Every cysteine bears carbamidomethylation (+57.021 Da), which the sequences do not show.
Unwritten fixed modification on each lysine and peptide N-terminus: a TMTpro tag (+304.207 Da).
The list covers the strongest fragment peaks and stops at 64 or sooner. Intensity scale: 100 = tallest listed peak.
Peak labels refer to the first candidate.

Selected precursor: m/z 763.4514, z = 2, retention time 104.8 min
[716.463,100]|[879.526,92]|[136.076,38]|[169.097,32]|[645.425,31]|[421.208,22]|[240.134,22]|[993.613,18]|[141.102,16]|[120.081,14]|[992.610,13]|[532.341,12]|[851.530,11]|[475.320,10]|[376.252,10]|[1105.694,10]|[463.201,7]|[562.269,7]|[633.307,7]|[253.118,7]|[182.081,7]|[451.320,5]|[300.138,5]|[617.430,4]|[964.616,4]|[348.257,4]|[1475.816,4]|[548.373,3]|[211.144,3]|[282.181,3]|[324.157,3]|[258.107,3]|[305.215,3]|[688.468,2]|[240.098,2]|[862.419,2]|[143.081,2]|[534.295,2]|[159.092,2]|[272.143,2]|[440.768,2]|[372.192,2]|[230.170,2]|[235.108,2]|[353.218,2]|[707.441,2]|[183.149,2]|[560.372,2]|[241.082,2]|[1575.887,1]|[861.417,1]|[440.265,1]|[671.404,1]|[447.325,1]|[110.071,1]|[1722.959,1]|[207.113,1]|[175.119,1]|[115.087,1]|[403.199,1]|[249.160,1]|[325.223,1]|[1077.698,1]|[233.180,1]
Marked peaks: y1 at 182.08 | y2 at 253.12 | y3 at 324.16 | y4 at 421.21 | y5 at 534.30 | b1 at 376.25 | b2 at 475.32 | b3 at 532.34 | b4 at 645.43 | b5 at 716.46 | b6 at 879.53 | b7 at 992.61 | b8 at 1105.69 | y2-H2O at 235.11 | y4-H2O at 403.20 | a1 at 348.26 | a2 at 447.33 | a4 at 617.43 | a5 at 688.47 | a6 at 851.53 | a7 at 964.62 | a8 at 1077.70 | internal AA-CO at 115.09 | internal PA-CO at 141.10 | internal AA at 143.08 | internal PA at 169.10 | internal LP-CO at 183.15 | internal LP at 211.14 | internal PAA at 240.13 | internal LPA at 282.18 | internal LPAA at 353.22 | Imm-Y at 136.08 | tag ion at 305.22
Sequence: AVGLAYILPAAY
Estimated probability: 0.99
Mods: only the fixed ones | Elemental formula: C68[13C]7H117N13[15N]2O18 | Mass error: +0.4 ppm | Explained intensity: 82% | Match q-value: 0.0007 | Precursor neutral mass: 1524.888 Da | Specificity: one end was not made by the enzyme | Residues whose order the peaks leave open: none

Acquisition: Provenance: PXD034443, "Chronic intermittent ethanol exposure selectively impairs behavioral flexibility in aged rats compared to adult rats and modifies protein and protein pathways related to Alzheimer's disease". In terms of species, the sample is from Rattus norvegicus. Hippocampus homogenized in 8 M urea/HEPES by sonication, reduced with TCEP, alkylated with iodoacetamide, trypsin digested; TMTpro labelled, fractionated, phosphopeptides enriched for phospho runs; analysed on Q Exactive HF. The sample: material: hippocampus; time: young adult (8 weeks old at start); tmt mix: ethanol gavage and water gavage rats; fraction: 19. Peptides were generated by digestion with trypsin. Recorded on Q Exactive HF.